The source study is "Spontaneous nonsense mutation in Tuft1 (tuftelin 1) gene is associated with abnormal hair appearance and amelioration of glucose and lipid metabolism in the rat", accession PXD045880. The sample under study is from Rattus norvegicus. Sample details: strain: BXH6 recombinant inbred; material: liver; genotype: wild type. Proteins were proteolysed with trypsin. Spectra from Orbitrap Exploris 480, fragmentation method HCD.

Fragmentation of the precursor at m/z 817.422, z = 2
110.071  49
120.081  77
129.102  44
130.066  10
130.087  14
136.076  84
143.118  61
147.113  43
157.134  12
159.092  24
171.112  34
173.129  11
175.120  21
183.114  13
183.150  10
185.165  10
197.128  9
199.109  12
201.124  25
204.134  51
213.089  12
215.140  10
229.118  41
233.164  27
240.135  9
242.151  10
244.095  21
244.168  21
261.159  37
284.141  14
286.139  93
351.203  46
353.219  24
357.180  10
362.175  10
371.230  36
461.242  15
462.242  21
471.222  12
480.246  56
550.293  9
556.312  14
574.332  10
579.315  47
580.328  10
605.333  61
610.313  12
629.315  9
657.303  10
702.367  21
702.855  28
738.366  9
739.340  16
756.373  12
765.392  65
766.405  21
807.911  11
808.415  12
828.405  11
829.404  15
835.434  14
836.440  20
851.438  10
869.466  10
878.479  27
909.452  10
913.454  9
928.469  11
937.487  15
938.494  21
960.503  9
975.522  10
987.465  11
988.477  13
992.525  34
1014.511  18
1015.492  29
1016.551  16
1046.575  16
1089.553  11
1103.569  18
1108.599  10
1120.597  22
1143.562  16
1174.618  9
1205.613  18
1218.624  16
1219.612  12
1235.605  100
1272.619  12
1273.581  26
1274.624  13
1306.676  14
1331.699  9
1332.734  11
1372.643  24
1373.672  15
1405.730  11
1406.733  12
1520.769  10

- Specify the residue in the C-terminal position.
  Lysine, symbol K.

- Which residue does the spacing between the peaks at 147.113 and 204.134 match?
  The separation is 57.021, consistent with glycine (G) at residue mass 57.021.

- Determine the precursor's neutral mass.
  The expression (m/z − 1.00728) × 2 evaluates to 1632.829 Da.

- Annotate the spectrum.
  147.113  y(1)
204.134  y(2)
351.203  y(3)
480.246  y(4)
579.315  y(5)
765.392  y(6)
878.479  y(7)
992.525  y(8)
1235.605  y(10)
229.118  b(2)
286.139  b(3)
129.102  y(1)-H2O
130.087  y(1)-NH3
201.124  a(2)
808.415  prec-H2O++
357.180  int(IDQ)
471.222  int(IDQN)
120.081  Imm-F
159.092  Imm-W

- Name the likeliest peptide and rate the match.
  LDGIDQNLWVEFGK
Confidence: very high

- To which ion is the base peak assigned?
  mz=1235.605; ion=y(10); description=the last 10 residues (DQNLWVEFGK), charge 1+